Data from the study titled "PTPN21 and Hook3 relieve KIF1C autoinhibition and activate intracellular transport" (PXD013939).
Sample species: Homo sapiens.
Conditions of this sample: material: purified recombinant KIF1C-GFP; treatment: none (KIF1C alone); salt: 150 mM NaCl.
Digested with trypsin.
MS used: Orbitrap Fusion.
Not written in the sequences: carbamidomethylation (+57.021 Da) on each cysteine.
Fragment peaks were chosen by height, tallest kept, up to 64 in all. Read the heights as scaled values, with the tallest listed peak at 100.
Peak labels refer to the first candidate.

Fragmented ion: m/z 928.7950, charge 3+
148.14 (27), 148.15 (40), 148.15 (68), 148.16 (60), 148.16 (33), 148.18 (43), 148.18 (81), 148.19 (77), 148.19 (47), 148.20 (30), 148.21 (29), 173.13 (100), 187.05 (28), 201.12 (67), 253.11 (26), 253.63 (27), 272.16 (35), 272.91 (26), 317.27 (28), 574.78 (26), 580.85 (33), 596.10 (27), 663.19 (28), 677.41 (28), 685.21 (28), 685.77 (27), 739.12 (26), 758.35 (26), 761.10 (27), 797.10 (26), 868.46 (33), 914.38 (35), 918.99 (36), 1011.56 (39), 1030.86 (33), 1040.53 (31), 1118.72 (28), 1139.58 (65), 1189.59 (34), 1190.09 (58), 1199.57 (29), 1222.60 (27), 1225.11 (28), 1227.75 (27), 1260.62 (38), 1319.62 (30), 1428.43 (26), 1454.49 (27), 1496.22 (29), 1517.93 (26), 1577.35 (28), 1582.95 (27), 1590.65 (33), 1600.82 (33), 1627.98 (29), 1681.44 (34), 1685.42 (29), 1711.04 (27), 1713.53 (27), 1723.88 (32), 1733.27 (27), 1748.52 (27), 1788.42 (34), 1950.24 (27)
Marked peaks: 1011.56 -> y8, 868.46 -> y15(2+), 918.99 -> y16(2+) +T, 1040.53 -> y18(2+) +NE, 201.12 -> b2 +TV, 272.16 -> b3 +A, 173.13 -> a2
First choice: TVAATNM(ox)NETSSRSHAVFTIVFTQR
Estimated probability: 90%
Mods: oxidation on M7 | Molecular formula: C118H190N36O40S | Precursor mass error: -1.0 ppm | Explained intensity: 15% | Protein: Kinesin-like protein KIF1C (KIF1C, O43896) | Location: 204-228 | Species: Homo sapiens | Neutral mass: 2783.363 Da